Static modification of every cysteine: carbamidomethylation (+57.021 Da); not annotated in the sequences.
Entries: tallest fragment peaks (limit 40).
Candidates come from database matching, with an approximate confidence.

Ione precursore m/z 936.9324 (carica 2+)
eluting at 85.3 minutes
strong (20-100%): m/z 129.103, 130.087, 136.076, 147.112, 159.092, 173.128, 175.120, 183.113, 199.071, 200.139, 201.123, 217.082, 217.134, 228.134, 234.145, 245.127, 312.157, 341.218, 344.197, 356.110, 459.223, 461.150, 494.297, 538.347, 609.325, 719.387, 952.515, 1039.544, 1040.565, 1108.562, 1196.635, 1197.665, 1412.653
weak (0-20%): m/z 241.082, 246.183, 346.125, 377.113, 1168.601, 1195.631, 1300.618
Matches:
1) ISEEDMESPFVDFLSK: high, 99%
Precursor error: +0.2 ppm
Share of listed intensity explained: 48%
Backbone bonds with an ion: 7 of 15
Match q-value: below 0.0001
Neutral mass: 1871.850 Da
Order taken from the database: I1-S2, E3-E7, P9-V11, F13-L14
What each peak is: 147.112 = y1; 234.145 = y2; 494.297 = y4; 609.325 = y5; 952.515 = y8; 1039.544 = y9; 201.123 = b2; 129.103 = y1-H2O; 130.087 = y1-NH3; 183.113 = b2-H2O; 312.157 = b3-H2O; 173.128 = a2; 344.197 = int. PFV; 346.125 = int. SEE; 459.223 = int. PFVD; 461.150 = int. SEED

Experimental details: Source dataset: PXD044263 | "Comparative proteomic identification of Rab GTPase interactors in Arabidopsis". The specimen is from Arabidopsis thaliana. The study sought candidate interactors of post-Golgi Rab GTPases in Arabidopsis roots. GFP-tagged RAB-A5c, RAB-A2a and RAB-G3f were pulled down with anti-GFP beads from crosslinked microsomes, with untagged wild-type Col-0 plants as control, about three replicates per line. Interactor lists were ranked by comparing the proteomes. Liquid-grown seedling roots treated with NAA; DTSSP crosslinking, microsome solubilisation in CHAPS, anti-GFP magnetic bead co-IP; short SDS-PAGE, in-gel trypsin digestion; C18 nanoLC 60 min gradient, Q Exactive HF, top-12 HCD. Digested with trypsin.